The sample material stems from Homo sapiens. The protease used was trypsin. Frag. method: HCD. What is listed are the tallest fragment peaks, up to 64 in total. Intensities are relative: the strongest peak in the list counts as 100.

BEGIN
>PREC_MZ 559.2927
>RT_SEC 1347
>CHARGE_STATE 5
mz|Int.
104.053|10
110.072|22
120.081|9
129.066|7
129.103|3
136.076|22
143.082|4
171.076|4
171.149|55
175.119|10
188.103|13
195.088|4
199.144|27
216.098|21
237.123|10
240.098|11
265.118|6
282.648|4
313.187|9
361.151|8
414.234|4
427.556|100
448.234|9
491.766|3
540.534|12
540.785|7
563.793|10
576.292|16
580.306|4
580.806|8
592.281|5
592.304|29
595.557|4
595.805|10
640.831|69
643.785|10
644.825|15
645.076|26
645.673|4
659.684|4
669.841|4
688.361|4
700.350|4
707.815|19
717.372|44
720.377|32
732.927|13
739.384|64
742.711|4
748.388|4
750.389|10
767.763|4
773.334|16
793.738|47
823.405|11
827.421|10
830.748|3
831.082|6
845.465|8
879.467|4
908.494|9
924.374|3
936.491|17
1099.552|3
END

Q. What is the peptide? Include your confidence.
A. VVNTYGPQTRPEGIPGSGHKPNSMLR
Posterior probability: 0.99

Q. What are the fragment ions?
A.
mz,ion
175.119,y1
717.372,y6
845.465,y7
491.766,y8²⁺
563.793,y10²⁺
592.304,y11²⁺
640.831,y12²⁺
427.556,y12³⁺
720.377,y20³⁺
739.384,y21³⁺
793.738,y22³⁺
827.421,y23³⁺
199.144,b2
313.187,b3
414.234,b4
700.350,b13²⁺
688.361,y13-H2O²⁺
1099.552,b10-NH3
748.388,b14-NH3²⁺
171.149,a2
188.103,int. NT-CO
195.088,int. GH
216.098,int. NT
237.123,int. TY-CO
265.118,int. TY
104.053,Imm-M
110.072,Imm-H
136.076,Imm-Y